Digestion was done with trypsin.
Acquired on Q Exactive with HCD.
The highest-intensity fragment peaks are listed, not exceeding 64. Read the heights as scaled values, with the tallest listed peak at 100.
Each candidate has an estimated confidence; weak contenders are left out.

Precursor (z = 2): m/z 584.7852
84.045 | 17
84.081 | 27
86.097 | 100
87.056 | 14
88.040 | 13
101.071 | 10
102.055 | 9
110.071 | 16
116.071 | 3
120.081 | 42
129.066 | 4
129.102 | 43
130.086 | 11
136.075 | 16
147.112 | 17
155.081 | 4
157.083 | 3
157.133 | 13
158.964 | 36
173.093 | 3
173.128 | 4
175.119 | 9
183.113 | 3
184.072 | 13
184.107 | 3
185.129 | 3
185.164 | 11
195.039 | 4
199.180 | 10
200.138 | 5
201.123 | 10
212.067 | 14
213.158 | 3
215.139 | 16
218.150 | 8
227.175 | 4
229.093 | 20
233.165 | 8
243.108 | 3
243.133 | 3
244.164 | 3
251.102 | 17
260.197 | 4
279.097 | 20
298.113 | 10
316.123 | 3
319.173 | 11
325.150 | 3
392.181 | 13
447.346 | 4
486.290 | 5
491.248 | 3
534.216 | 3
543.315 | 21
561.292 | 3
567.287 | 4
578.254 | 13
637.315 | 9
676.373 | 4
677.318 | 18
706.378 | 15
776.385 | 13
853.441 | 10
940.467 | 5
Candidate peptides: {"NNSFYGPELK": 0.99}
Mods: none | Elemental formula: C53H77N13O17 | Calculated monoisotopic mass: 1167.5560 Da | Bonds covered: 7 of 9 | Order not shown by the fragments: P7-E8
Fragment assignments:
y1 147.112
y2 260.197
y4 486.290
y5 543.315
y6 706.378
y7 853.441
y8 940.467
b2 229.093
b3 316.123
y1-H2O 129.102
y1-NH3 130.086
b2-NH3 212.067
b3-H2O 298.113
a1 87.056
imm(E-H2O) 84.045
imm(K-NH3) 84.081
imm(L/I) 86.097
imm(E) 102.055
imm(F) 120.081
imm(Y) 136.075